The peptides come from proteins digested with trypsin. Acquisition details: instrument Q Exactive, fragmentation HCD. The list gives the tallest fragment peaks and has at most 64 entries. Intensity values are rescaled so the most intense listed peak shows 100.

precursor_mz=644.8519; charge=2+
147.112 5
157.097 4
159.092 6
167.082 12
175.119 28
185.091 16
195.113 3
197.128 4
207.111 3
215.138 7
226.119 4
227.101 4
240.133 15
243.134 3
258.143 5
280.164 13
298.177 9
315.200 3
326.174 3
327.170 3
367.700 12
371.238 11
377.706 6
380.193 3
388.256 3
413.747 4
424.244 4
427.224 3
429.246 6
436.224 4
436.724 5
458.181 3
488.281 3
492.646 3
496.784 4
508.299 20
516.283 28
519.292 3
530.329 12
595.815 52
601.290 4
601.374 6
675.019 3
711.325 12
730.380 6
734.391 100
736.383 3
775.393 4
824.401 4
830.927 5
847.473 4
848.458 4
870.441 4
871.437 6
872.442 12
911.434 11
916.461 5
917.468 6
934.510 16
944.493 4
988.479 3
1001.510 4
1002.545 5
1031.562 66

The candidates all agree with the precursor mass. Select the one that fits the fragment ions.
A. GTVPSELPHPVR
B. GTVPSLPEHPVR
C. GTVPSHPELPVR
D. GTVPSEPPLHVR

Best fit: B
Matched fragment ions of the b and y series: 9 for A, 11 for B, 8 for C and 7 for D.

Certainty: 98%
What each peak is:
- 157.097: internal PS-CO
- 167.082: internal PS-H2O
- 175.119: y(1)+
- 185.091: internal PS
- 197.128: internal VP
- 227.101: internal PE
- 240.133: b(3)-H2O+
- 258.143: b(3)+
- 280.164: internal TVP-H2O
- 298.177: internal TVP
- 367.700: y(6)++
- 371.238: y(3)+
- 424.244: y(7)++
- 508.299: y(4)+
- 516.283: y(9)++
- 734.391: y(6)+
- 847.473: y(7)+
- 934.510: y(8)+
- 1031.562: y(9)+